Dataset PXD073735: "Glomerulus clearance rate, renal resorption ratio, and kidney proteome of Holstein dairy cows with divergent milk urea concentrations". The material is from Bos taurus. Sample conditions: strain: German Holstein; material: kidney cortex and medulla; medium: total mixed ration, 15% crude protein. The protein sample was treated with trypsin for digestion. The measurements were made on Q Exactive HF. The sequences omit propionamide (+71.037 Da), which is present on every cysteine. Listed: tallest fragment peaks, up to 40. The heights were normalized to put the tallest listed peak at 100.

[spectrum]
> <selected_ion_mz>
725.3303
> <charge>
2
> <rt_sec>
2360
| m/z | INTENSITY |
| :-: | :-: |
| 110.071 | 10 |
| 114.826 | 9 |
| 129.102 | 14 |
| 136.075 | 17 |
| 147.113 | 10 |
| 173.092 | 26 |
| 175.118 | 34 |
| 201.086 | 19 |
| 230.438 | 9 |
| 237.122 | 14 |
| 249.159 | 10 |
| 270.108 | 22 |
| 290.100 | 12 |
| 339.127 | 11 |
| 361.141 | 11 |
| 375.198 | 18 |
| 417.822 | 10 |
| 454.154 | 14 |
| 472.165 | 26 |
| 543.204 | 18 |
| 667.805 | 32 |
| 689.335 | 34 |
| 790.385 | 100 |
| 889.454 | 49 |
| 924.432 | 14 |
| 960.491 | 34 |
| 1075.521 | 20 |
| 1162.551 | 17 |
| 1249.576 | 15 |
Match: EASSDAVTWQAER (prob. 0.99)
Formula: C60H92N18O24; Monoisotopic mass: 1448.6532 Da; Intensity explained: 71%; Cleavages seen: 9 of 12; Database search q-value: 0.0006; Measured neutral mass: 1448.646 Da; Residues whose order the peaks leave open: E1-A2, W9-Q10, A11-E12
Explained peaks: y6 790.385; y7 889.454; y8 960.491; y1 175.118; y5 689.335; b5-H2O 472.165; a2 173.092; b3-H2O 270.108; y9 1075.521; b2 201.086; y3 375.198; b6-H2O 543.204; y10 1162.551; y11 1249.576; int(SSD) 290.100